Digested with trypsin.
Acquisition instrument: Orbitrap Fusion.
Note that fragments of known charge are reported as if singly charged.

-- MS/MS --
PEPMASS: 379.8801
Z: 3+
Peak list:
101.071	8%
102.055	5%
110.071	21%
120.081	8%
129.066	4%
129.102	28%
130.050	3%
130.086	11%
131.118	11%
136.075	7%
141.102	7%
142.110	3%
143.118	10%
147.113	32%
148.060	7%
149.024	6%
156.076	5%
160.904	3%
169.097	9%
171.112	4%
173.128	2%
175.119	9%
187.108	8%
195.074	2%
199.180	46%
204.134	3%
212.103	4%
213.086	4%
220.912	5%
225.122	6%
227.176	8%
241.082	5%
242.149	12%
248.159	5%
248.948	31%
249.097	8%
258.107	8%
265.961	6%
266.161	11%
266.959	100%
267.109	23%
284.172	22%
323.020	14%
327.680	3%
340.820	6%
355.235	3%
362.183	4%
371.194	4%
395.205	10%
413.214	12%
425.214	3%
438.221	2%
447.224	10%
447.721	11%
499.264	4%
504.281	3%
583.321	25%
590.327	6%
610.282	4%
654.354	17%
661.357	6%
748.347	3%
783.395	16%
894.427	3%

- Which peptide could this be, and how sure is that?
  LLQEAGIEHK, 99%

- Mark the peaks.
  199.180 a2 | 147.113 y1 | 129.102 y1-H2O | 583.321 y5 | 284.172 y2 | 110.071 Imm-H | 654.354 y6 | 783.395 y7 | 242.149 int. AGI | 413.214 y3 | 447.721 y8-NH3 2+ | 130.086 y1-NH3 | 266.161 y2-H2O | 447.224 y8-H2O 2+ | 395.205 y3-H2O | 258.107 int. EAG | 101.071 Imm-Q | 227.176 b2 | 102.055 Imm-E | 371.194 int. LQE | 894.427 y8-NH3 | 355.235 b3 | 327.680 y6 2+